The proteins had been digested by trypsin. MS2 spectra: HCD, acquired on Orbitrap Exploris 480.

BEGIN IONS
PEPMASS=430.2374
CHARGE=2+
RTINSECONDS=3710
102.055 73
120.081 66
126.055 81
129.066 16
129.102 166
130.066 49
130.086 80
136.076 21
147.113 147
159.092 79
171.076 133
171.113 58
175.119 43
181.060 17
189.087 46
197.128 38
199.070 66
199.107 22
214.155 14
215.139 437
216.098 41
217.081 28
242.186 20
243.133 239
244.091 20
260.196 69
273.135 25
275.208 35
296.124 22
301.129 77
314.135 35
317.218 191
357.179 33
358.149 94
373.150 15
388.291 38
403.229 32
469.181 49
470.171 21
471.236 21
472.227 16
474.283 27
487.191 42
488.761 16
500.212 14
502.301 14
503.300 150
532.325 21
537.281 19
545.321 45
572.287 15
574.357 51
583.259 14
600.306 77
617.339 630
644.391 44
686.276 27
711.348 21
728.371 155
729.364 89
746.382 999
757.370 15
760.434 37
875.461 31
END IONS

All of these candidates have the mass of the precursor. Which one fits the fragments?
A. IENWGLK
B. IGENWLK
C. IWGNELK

The answer is A, IENWGLK.

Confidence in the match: 0.99
Annotation:
102.06 → imm. E
129.10 → y1-H2O
130.09 → y1-NH3
147.11 → y1
159.09 → imm. W
171.11 → int GL
215.14 → a2
216.10 → int EN-CO
242.19 → y2-H2O
243.13 → b2
244.09 → int EN
260.20 → y2
273.14 → int NW-CO
301.13 → int NW
317.22 → y3
357.18 → b3
358.15 → int NWG
471.24 → int NWGL
487.19 → int ENWG
503.30 → y4
617.34 → y5
728.37 → y6-H2O
746.38 → y6
Probable second peptide in the scan: ESPTDWADLKK/3 at m/z 430.55, with b2 217.08, y2 275.21, b3 314.14, y3 388.29, y5 574.36, y6 760.43, y7 875.46